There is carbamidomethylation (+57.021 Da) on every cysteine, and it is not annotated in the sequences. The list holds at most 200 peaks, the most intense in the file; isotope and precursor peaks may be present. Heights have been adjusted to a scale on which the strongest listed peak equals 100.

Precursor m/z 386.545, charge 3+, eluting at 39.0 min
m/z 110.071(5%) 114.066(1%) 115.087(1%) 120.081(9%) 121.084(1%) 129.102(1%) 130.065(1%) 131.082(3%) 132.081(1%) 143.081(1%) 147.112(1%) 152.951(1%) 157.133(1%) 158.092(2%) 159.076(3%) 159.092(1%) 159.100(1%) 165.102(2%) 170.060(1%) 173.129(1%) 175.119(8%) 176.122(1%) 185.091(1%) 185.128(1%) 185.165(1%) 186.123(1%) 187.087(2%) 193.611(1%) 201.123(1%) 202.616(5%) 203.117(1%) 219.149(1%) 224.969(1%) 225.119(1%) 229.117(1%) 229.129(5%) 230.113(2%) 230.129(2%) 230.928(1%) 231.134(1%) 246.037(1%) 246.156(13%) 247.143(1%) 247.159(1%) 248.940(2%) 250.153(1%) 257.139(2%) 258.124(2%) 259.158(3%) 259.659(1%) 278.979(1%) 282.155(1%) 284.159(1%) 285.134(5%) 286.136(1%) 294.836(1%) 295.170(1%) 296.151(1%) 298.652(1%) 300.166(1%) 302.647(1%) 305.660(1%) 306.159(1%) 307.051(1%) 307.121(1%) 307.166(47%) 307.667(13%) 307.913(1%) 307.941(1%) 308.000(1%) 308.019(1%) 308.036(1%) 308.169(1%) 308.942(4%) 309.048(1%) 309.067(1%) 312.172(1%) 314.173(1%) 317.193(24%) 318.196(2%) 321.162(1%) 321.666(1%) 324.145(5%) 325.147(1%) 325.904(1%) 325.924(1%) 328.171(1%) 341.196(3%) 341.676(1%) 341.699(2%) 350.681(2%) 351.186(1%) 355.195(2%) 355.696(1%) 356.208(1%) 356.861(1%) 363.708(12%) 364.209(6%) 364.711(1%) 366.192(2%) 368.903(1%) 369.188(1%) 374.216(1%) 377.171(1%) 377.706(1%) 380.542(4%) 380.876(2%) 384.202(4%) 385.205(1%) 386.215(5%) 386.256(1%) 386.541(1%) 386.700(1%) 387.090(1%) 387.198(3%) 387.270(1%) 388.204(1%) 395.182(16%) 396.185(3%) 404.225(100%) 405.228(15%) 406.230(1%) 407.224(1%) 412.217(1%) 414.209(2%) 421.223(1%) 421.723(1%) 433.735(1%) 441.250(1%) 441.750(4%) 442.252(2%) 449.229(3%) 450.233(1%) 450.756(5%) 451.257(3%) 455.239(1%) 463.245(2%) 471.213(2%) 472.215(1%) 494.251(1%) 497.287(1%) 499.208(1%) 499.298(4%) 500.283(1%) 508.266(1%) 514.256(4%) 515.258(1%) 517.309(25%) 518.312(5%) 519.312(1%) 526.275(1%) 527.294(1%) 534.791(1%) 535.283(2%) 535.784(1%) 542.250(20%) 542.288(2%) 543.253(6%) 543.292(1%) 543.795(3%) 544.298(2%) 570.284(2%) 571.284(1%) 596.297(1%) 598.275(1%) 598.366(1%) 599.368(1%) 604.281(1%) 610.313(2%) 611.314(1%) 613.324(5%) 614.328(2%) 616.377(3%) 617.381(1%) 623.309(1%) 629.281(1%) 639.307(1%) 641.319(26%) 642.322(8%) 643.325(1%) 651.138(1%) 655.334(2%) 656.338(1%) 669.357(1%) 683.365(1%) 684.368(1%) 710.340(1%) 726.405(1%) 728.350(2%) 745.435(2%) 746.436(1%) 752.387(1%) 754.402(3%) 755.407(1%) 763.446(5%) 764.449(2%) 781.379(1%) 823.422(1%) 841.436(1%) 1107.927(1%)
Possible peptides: {"AWHFVLSAAR": "very high"}
Molecular formula: C55H80N16O12
Share of listed intensity explained: 72%
Backbone bonds with an ion: 9 of 9
Order taken from the database: none
Marked peaks: 110.071: imm H; 115.087: int(AA-28); 120.081: imm F; 121.084: imm F isotope; 131.082: int(SA-28); 143.081: int(AA); 158.092: y1-17; 159.076: int(SA); 159.092: imm W; 159.100: y3^2+; 173.129: int(LS-28); 175.119: y1; 176.122: y1 isotope; 193.611: y4-18^2+; 201.123: int(LS); 202.616: y4^2+; 203.117: y4^2+ isotope; 219.149: int(FV-28); 229.129: y2-17; 230.113: int(SAA); 230.129: a2; 231.134: a2 isotope; 246.156: y2; 247.143: int(FV); 247.159: y2 isotope; 250.153: y5-18^2+; 257.139: int(HF-28); 258.124: b2; 259.158: y5^2+; 259.659: y5^2+ isotope; 285.134: int(HF); 286.136: int(HF) isotope; 296.151: int(WH-28); 300.166: y3-17; 317.193: y3; 318.196: y3 isotope; 321.162: b5^2+; 321.666: b5^2+ isotope; 324.145: int(WH); 325.147: int(WH) isotope; 377.171: b3-18; 377.706: b6^2+; 380.542: precursor-18^3+; 380.876: precursor-18^3+ isotope; 384.202: int(HFV); 385.205: int(HFV) isotope; 386.215: y4-18; 395.182: b3; 396.185: b3 isotope; 404.225: y4; 405.228: y4 isotope; 406.230: y4 2nd isotope; 412.217: b7-18^2+; 421.223: b7^2+; 421.723: b7^2+ isotope; 441.750: y8-18^2+; 442.252: y8-18^2+ isotope; 450.756: y8^2+; 451.257: y8^2+ isotope; 471.213: int(WHF); 472.215: int(WHF) isotope; 497.287: int(HFVL); 499.298: y5-18; 500.283: y5-17; 514.256: a4; 515.258: a4 isotope; 517.309: y5; 518.312: y5 isotope; 519.312: y5 2nd isotope; 534.791: y9-18^2+; 535.283: y9-17^2+; 535.784: y9-17^2+ isotope; 542.250: b4; 543.253: b4 isotope; 543.795: y9^2+; 544.298: y9^2+ isotope; 570.284: int(WHFV); 571.284: int(WHFV) isotope; 598.366: y6-18; 599.368: y6-18 isotope; 613.324: a5; 614.328: a5 isotope; 616.377: y6; 617.381: y6 isotope; 623.309: b5-18; 641.319: b5; 642.322: b5 isotope; 643.325: b5 2nd isotope; 726.405: a6; 745.435: y7-18; 746.436: y7-18 isotope; 754.402: b6; 755.407: b6 isotope; 763.446: y7; 764.449: y7 isotope; 823.422: b7-18; 841.436: b7

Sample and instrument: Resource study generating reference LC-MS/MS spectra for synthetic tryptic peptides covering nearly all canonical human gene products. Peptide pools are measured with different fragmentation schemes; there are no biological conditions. Sample details: run type: standard. The experiment used HCD for fragmentation. These are synthetic peptides, not a digest.